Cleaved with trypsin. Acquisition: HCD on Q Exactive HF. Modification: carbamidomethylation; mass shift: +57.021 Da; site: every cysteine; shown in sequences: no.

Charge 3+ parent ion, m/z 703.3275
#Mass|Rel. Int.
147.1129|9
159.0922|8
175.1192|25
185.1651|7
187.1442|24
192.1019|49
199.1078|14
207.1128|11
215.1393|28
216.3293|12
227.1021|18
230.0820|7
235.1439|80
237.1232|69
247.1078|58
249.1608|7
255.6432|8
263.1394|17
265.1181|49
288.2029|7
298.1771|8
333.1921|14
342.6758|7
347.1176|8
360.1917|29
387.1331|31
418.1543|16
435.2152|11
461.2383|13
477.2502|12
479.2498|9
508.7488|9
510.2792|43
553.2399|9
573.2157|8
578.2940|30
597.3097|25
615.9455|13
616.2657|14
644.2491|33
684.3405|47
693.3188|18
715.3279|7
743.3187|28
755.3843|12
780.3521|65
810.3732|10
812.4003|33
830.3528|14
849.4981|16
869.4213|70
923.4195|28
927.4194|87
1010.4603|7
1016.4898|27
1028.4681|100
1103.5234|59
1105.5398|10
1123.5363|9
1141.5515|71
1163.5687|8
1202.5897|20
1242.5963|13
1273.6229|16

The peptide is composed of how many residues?
The peptide is 19 residues long.

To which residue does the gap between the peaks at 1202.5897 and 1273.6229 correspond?
The distance between the peaks is 71.0332, which fits the residue mass of alanine (A), 71.0371.

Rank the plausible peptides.
1. VYPECWAVSFGGASSPTHR | almost certain

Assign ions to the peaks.
159.0922 is immonium W, 175.1192 is y1, 235.1439 is a2, 255.6432 is y4^2, 263.1394 is b2, 342.6758 is y6^2, 360.1917 is b3, 387.1331 is int. PEC, 418.1543 is int. CWA, 435.2152 is y9^2, 508.7488 is y10^2, 510.2792 is y4, 573.2157 is int. PECW, 597.3097 is y5, 615.9455 is y17^3, 644.2491 is int. PECWA, 684.3405 is y6, 743.3187 is int. PECWAV, 755.3843 is y7, 810.3732 is y15^2, 812.4003 is y8, 869.4213 is y9, 923.4195 is y17^2, 1016.4898 is y10, 1103.5234 is y11, 1202.5897 is y12, 1273.6229 is y13
Probable second peptide in the scan: YTLTFSDTGSWK (2+, m/z 703.33): 147.1129 is y1, 265.1181 is b2, 333.1921 is y2, 479.2498 is b4, 578.2940 is y5, 693.3188 is y6, 780.3521 is y7, 927.4194 is y8, 1028.4681 is y9, 1141.5515 is y10, 1242.5963 is y11